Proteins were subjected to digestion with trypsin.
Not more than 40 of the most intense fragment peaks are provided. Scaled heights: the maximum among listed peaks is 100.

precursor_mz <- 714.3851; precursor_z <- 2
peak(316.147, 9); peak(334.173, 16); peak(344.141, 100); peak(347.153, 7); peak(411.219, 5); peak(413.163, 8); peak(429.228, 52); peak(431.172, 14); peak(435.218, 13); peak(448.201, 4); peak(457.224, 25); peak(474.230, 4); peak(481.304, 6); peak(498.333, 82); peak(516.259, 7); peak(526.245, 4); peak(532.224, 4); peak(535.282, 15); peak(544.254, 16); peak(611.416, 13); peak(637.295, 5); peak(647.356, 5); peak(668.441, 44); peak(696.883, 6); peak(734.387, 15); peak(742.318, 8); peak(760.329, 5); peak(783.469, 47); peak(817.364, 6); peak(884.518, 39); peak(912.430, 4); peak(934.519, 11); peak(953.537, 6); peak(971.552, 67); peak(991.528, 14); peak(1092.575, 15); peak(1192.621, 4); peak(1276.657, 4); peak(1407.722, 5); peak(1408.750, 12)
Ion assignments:
* 498.333 = y4
* 611.416 = y5 +L
* 668.441 = y6 +G
* 783.469 = y7 +D
* 884.518 = y8 +T
* 971.552 = y9 +S
* 344.141 = b3 +LDD
* 457.224 = b4 +I
* 544.254 = b5 +S
* 760.329 = b7 +TD
* 817.364 = b8 +G
* 481.304 = y4-NH3
* 953.537 = y9-H2O
* 526.245 = b5-H2O
* 742.318 = b7-H2O
* 912.430 = b9-H2O
* 316.147 = a3
* 429.228 = a4
* 516.259 = a5
* 431.172 = int. DDIS
Rank 1: LDDISTDGLPLIR, probability 0.99
Formula: C62H106N16O22; Bond coverage: 7 of 12; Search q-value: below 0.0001; Neutral mass: 1426.756 Da; Residues whose order the peaks leave open: L1-D3, P10-R13